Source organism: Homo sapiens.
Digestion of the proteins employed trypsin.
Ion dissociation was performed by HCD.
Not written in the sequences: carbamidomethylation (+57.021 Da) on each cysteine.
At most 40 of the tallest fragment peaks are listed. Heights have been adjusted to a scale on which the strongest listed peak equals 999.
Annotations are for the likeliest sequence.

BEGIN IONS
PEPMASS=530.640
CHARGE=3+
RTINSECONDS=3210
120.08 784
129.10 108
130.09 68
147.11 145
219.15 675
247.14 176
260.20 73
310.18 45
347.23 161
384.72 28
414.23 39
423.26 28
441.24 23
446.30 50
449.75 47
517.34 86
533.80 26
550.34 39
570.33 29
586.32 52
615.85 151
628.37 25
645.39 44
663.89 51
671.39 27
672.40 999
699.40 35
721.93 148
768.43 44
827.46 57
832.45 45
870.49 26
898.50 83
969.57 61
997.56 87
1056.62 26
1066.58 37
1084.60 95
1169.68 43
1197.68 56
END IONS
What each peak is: y1 +K at 147.11; y2 +L at 260.20; y3 +S at 347.23; y4 +V at 446.30; y5 +A at 517.34; y6 +Q at 645.39; y10(2+) at 550.34; y11(2+) +M at 615.85; y12(2+) +L at 672.40; y13(2+) +V at 721.93; b2 +FV at 247.14; b7 at 832.45; y1-18 at 129.10; y1-17 at 130.09; y6-17 at 628.37; y12-17(2+) at 663.89; a2 at 219.15; imm F at 120.08
Putative peptide: FVLMRANIQAVSLK (0.90)
PTMs: none; Chemical formula: C72H124N20O18S; Calculated monoisotopic mass: 1588.9123 Da; Intensity explained: 79%; Cleavages seen: 11 of 13; Source protein: Charged multivesicular body protein 2a (CHMP2A, O43633); Protein positions: 76-89